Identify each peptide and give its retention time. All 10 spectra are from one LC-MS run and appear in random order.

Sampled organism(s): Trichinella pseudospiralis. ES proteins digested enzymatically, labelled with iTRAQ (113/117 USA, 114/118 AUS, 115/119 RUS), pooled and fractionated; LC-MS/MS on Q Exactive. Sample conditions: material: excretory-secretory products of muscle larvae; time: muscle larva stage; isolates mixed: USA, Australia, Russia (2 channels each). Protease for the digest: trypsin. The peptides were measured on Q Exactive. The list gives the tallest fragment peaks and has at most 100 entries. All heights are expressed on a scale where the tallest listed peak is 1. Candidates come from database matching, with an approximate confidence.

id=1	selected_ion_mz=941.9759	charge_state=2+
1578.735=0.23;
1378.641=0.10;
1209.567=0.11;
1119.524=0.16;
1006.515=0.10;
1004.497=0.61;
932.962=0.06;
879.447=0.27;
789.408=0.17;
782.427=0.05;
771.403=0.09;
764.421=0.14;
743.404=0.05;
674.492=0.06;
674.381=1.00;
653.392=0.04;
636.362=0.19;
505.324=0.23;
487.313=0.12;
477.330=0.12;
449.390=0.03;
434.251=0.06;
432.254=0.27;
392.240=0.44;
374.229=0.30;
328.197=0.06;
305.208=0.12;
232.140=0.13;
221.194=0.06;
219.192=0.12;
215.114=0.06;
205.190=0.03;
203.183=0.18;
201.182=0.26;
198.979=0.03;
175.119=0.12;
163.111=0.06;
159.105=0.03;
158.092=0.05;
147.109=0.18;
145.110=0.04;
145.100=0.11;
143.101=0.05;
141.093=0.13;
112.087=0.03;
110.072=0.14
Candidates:
* [+304.2054]-SIMQN[+0.9840]SQN[+0.9840]LESIGR	near certain
Fragment matches:
* 175.119 = y1
* 232.140 = y2
* 432.254 = y4
* 674.381 = y6
* 789.408 = y7
* 1004.497 = y9
* 1119.524 = y10
* 1378.641 = y12
* 392.240 = b1
* 505.324 = b2
* 636.362 = b3
* 764.421 = b4
* 879.447 = b5
* 1209.567 = b8
* 158.092 = y1-NH3
* 215.114 = y2-NH3
* 328.197 = y3-NH3
* 771.403 = y7-H2O
* 487.313 = b2-H2O
* 477.330 = a2
* 932.962 = precursor-H2O²⁺
* 112.087 = imm R-NH3
Eluted at 44.0 min

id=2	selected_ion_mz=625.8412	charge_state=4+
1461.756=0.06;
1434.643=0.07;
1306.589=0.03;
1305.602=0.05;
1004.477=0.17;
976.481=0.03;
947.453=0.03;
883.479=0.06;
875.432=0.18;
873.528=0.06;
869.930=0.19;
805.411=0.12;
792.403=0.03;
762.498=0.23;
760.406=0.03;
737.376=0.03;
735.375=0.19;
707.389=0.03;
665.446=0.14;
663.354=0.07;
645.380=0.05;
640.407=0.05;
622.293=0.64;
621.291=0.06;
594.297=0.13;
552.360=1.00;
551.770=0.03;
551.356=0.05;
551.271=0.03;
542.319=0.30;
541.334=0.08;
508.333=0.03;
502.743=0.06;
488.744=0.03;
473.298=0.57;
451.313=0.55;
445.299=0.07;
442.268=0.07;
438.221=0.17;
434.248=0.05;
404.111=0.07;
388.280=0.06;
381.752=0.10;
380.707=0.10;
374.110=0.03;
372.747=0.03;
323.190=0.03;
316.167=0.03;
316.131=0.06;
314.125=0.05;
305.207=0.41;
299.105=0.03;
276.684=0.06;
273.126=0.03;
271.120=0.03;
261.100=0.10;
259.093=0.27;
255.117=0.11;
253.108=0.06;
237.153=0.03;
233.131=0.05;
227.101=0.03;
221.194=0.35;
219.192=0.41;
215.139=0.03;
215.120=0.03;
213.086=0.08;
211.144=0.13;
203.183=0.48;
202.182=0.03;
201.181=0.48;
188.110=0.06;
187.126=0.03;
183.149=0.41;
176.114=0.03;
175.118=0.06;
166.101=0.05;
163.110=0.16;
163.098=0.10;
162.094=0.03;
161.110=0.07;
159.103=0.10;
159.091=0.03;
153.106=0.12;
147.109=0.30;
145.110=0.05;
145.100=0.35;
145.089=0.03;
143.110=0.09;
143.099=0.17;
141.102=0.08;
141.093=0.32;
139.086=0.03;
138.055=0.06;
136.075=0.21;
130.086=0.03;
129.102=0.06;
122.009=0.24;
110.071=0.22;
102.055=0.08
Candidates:
* [+304.2054]-PAC[+45.9877]LPDK[+304.2054]DDEPITK[+304.2054]	near certain
Fragment matches:
* 451.313 = y1
* 552.360 = y2
* 276.684 = y2²⁺
* 665.446 = y3
* 762.498 = y4
* 381.752 = y4²⁺
* 883.479 = y10²⁺
* 473.298 = b2
* 622.293 = b3
* 735.375 = b4
* 947.453 = b6
* 805.411 = b9²⁺
* 869.930 = b10²⁺
* 372.747 = y4-H2O²⁺
* 873.528 = y5-H2O
* 445.299 = a2
* 594.297 = a3
* 645.380 = int. PDK[+304.2054]
* 663.354 = int. DK[+304.2054]D
* 760.406 = int. PDK[+304.2054]D
* 875.432 = int. PDK[+304.2054]DD
* 1004.477 = int. PDK[+304.2054]DDE
* 102.055 = imm E
* 305.207 = whole tag
Eluted at 43.3 min

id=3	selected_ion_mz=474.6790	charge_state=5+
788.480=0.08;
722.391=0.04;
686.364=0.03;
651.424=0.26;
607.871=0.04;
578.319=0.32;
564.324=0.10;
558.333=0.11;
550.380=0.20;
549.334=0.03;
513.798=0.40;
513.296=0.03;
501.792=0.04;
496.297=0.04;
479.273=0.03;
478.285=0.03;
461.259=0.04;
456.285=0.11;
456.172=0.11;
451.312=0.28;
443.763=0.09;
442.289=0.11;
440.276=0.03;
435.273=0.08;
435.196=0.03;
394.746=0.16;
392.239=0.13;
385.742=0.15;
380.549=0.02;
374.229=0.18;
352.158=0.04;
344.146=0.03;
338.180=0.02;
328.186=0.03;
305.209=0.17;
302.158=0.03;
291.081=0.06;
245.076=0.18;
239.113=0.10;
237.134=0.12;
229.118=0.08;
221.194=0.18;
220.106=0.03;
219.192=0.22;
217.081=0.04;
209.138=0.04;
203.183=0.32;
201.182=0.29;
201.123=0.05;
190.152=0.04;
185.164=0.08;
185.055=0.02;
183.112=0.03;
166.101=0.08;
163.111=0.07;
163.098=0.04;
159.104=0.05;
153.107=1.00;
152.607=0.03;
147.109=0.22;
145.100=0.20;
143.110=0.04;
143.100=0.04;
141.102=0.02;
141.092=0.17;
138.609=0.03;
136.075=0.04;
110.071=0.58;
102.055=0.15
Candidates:
* [+304.2054]-SSK[+304.2054]DEVIDVHTVK[+304.2054]	near certain
Fragment matches:
* 451.312 = y1
* 550.380 = y2
* 651.424 = y3
* 788.480 = y4
* 394.746 = y4²⁺
* 501.792 = y6²⁺
* 558.333 = y7²⁺
* 607.871 = y8²⁺
* 392.239 = b1
* 479.273 = b2
* 456.285 = b3²⁺
* 513.798 = b4²⁺
* 578.319 = b5²⁺
* 385.742 = y4-H2O²⁺
* 435.273 = y5-H2O²⁺
* 549.334 = y7-H2O²⁺
* 461.259 = b2-H2O
* 338.180 = int. VHT
* 352.158 = int. DVH
* 102.055 = imm E
* 110.071 = imm H
* 305.209 = whole tag
Eluted at 30.7 min

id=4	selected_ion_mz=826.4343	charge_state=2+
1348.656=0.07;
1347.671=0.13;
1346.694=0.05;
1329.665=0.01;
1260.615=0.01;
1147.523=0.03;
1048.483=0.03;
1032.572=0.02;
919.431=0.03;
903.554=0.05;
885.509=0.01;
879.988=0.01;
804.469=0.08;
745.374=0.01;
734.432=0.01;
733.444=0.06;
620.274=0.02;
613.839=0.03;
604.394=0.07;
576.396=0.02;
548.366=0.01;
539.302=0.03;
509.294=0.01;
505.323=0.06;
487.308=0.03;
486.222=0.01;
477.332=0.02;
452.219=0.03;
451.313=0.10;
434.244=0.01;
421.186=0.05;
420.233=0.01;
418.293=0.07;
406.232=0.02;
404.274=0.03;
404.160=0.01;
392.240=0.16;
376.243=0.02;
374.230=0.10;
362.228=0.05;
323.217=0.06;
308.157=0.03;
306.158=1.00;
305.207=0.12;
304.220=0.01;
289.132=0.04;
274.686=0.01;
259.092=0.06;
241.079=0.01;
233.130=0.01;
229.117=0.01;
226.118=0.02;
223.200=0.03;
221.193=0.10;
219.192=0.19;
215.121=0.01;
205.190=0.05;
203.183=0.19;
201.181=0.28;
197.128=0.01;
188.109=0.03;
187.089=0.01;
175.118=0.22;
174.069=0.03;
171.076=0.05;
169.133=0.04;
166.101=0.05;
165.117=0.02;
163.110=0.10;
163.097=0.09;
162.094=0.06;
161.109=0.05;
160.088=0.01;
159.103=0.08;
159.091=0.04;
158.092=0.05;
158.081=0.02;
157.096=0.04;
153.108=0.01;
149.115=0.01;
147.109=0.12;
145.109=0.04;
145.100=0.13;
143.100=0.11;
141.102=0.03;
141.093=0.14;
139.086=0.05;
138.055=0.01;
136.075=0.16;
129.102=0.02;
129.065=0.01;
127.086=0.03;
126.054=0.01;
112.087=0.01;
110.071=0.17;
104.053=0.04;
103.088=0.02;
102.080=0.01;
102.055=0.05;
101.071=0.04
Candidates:
* [+304.2054]-SLVEAVEQAN[+0.9840]MR	near certain
Fragment matches:
* 175.118 = y1
* 306.158 = y2
* 421.186 = y3
* 620.274 = y5
* 919.431 = y8
* 1048.483 = y9
* 1147.523 = y10
* 1260.615 = y11
* 392.240 = b1
* 505.323 = b2
* 604.394 = b3
* 733.444 = b4
* 804.469 = b5
* 903.554 = b6
* 1032.572 = b7
* 1346.694 = b10
* 158.092 = y1-NH3
* 289.132 = y2-NH3
* 404.160 = y3-NH3
* 487.308 = b2-H2O
* 1329.665 = b10-NH3
* 477.332 = a2
* 576.396 = a3
* 101.071 = imm Q
* 102.055 = imm E
* 104.053 = imm M
* 112.087 = imm R-NH3
Eluted at 49.9 min

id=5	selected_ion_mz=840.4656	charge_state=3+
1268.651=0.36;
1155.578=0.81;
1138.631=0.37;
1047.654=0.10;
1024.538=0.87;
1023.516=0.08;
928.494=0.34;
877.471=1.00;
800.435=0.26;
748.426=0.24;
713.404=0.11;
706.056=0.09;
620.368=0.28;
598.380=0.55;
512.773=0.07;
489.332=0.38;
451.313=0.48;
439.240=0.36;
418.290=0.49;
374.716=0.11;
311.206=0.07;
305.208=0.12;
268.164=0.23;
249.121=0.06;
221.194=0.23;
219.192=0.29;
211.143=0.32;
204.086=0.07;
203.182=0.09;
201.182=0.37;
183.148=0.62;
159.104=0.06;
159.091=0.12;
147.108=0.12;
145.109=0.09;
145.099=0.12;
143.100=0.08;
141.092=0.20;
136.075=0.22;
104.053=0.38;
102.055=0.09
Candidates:
* [+304.2054]-LAMQEFMLLPIGASN[+0.9840]FK[+304.2054]	near certain
Fragment matches:
* 451.313 = y1
* 598.380 = y2
* 713.404 = y3
* 800.435 = y4
* 928.494 = y6
* 1138.631 = y8
* 418.290 = b1
* 489.332 = b2
* 620.368 = b3
* 748.426 = b4
* 877.471 = b5
* 1024.538 = b6
* 1155.578 = b7
* 1268.651 = b8
* 512.773 = y7-NH3²⁺
* 183.148 = int. LP-CO
* 211.143 = int. LP
* 268.164 = int. PIG
* 102.055 = imm E
* 104.053 = imm M
* 305.208 = whole tag
Eluted at 53.6 min

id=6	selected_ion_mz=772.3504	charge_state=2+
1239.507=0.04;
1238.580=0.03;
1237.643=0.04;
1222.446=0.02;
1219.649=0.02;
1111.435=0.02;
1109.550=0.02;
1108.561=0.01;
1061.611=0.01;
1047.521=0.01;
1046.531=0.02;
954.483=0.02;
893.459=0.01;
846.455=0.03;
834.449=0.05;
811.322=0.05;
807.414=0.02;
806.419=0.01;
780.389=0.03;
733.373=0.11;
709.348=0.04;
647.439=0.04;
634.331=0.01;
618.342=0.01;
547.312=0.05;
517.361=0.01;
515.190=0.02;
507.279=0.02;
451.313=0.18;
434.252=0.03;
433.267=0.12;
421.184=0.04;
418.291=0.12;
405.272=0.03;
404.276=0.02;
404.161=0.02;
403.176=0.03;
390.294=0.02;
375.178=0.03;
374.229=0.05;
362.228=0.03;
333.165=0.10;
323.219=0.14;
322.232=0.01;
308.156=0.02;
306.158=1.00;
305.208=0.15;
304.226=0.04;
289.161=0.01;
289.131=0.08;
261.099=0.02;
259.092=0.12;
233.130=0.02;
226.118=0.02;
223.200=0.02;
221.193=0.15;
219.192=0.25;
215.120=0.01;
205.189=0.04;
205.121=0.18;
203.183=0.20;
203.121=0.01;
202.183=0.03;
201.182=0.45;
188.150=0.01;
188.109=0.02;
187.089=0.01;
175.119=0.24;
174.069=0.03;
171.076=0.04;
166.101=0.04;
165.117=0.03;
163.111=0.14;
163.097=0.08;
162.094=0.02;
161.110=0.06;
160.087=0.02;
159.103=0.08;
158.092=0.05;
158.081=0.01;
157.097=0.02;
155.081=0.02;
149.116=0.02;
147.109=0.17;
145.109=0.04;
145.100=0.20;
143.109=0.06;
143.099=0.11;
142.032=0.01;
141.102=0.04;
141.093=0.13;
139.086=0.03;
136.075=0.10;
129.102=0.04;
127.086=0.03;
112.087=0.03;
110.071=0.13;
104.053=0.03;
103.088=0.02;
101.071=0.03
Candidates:
* [+304.2054]-QNADIC[+45.9877]QN[+0.9840]MR	near certain
Fragment matches:
* 175.119 = y1
* 306.158 = y2
* 421.184 = y3
* 811.322 = y6
* 1111.435 = y9
* 433.267 = b1
* 547.312 = b2
* 618.342 = b3
* 733.373 = b4
* 846.455 = b5
* 158.092 = y1-NH3
* 289.131 = y2-NH3
* 403.176 = y3-H2O
* 404.161 = y3-NH3
* 405.272 = a1
* 101.071 = imm Q
* 104.053 = imm M
* 112.087 = imm R-NH3
Eluted at 36.6 min

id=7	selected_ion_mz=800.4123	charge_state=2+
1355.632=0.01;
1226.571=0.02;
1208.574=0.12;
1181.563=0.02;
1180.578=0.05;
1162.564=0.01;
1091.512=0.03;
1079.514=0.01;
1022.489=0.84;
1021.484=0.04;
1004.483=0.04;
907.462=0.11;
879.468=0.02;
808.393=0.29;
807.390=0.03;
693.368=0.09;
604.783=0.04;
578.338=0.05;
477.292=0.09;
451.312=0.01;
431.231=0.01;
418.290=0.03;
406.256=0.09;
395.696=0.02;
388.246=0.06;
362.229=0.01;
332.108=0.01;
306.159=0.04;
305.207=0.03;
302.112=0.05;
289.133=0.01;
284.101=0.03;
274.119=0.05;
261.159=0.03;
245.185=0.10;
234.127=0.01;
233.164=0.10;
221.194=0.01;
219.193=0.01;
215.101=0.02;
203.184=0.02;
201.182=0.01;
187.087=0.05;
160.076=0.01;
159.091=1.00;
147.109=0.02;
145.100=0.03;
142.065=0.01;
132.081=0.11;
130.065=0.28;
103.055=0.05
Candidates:
* [+304.2054]-TATDDVDWFLL	near certain
Fragment matches:
* 245.185 = y2
* 406.256 = b1
* 477.292 = b2
* 578.338 = b3
* 693.368 = b4
* 808.393 = b5
* 907.462 = b6
* 1022.489 = b7
* 1208.574 = b8
* 1355.632 = b9
* 1004.483 = b7-H2O
* 879.468 = a6
* 1180.578 = a8
* 215.101 = int. DV
* 233.164 = int. FL-CO
* 261.159 = int. FL
* 274.119 = int. DW-CO
* 302.112 = int. DW
* 332.108 = int. TDD
* 159.091 = imm W
Eluted at 53.9 min

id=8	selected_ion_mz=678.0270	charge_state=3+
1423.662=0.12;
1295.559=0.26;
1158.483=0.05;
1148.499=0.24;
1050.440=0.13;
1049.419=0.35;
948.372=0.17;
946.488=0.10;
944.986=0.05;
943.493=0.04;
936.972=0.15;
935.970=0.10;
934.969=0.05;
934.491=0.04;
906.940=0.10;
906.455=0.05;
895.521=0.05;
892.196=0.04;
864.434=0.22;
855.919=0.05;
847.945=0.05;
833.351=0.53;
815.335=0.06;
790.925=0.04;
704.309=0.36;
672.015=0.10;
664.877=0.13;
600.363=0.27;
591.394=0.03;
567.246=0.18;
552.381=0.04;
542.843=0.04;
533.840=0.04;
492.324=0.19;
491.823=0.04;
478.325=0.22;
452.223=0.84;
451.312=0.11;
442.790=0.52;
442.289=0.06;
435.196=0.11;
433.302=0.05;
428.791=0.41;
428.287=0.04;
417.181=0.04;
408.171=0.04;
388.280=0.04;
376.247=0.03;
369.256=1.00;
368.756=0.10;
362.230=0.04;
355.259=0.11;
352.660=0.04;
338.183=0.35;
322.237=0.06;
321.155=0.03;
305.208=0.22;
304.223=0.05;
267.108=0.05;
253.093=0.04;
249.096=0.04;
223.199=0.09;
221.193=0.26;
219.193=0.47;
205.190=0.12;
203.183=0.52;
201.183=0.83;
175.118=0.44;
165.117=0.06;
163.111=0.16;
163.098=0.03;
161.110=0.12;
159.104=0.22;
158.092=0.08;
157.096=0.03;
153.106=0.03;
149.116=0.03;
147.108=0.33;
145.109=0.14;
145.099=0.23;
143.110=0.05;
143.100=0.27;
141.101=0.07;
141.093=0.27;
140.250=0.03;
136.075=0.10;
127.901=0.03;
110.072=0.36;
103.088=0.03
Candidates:
* [+304.2054]-K[+304.2054]FVTDEHN[+0.9840]NYR	near certain
Fragment matches:
* 175.118 = y1
* 338.183 = y2
* 452.223 = y3
* 567.246 = y4
* 704.309 = y5
* 352.660 = y5²⁺
* 833.351 = y6
* 417.181 = y6²⁺
* 948.372 = y7
* 1049.419 = y8
* 1148.499 = y9
* 1295.559 = y10
* 369.256 = b1²⁺
* 442.790 = b2²⁺
* 492.324 = b3²⁺
* 542.843 = b4²⁺
* 600.363 = b5²⁺
* 664.877 = b6²⁺
* 790.925 = b8²⁺
* 847.945 = b9²⁺
* 158.092 = y1-NH3
* 321.155 = y2-NH3
* 435.196 = y3-NH3
* 815.335 = y6-H2O
* 408.171 = y6-H2O²⁺
* 533.840 = b4-H2O²⁺
* 672.015 = precursor-H2O³⁺
* 249.096 = int. EH-H2O
* 253.093 = int. HN[+0.9840]
* 267.108 = int. EH
* 110.072 = imm H
* 136.075 = imm Y
* 305.208 = whole tag
Eluted at 24.2 min

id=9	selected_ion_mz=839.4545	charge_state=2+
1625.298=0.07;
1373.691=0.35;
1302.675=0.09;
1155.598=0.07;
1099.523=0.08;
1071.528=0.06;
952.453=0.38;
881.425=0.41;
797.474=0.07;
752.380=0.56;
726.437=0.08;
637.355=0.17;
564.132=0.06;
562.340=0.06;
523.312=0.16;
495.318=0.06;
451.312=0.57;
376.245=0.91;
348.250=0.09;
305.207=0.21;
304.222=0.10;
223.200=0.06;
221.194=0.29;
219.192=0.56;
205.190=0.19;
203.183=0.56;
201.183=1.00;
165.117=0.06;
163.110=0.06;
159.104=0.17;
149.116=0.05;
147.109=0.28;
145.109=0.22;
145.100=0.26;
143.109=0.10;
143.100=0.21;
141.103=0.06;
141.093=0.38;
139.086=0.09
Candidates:
* [+304.2054]-AFNDEAFQK[+304.2054]	near certain
Fragment matches:
* 451.312 = y1
* 726.437 = y3
* 797.474 = y4
* 1155.598 = y7
* 376.245 = b1
* 523.312 = b2
* 637.355 = b3
* 752.380 = b4
* 881.425 = b5
* 952.453 = b6
* 1099.523 = b7
* 562.340 = y2-NH3
* 348.250 = a1
* 495.318 = a2
* 1071.528 = a7
* 305.207 = whole tag
Eluted at 37.2 min

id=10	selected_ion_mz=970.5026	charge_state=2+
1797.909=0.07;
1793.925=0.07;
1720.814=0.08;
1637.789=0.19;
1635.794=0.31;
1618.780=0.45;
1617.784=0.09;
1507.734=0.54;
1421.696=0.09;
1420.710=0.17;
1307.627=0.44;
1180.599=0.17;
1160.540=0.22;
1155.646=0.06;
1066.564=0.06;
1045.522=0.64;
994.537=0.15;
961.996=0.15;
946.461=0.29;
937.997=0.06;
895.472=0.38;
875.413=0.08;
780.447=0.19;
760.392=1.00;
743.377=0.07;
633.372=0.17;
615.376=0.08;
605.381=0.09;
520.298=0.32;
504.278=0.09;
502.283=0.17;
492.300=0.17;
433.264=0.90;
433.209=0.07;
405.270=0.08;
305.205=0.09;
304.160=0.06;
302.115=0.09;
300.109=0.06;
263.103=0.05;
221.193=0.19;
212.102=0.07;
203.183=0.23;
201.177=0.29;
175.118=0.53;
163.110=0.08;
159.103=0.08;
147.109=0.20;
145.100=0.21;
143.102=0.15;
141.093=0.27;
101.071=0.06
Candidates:
* [+304.2054]-QSIFDVADQQTVER	near certain
Fragment matches:
* 175.118 = y1
* 304.160 = y2
* 504.278 = y4
* 760.392 = y6
* 875.413 = y7
* 946.461 = y8
* 1045.522 = y9
* 1160.540 = y10
* 1307.627 = y11
* 1420.710 = y12
* 1507.734 = y13
* 433.264 = b1
* 520.298 = b2
* 633.372 = b3
* 780.447 = b4
* 895.472 = b5
* 994.537 = b6
* 1180.599 = b8
* 743.377 = y6-NH3
* 502.283 = b2-H2O
* 615.376 = b3-H2O
* 405.270 = a1
* 492.300 = a2
* 605.381 = a3
* 961.996 = precursor-NH3²⁺
* 263.103 = int. FD
* 101.071 = imm Q
Eluted at 46.7 min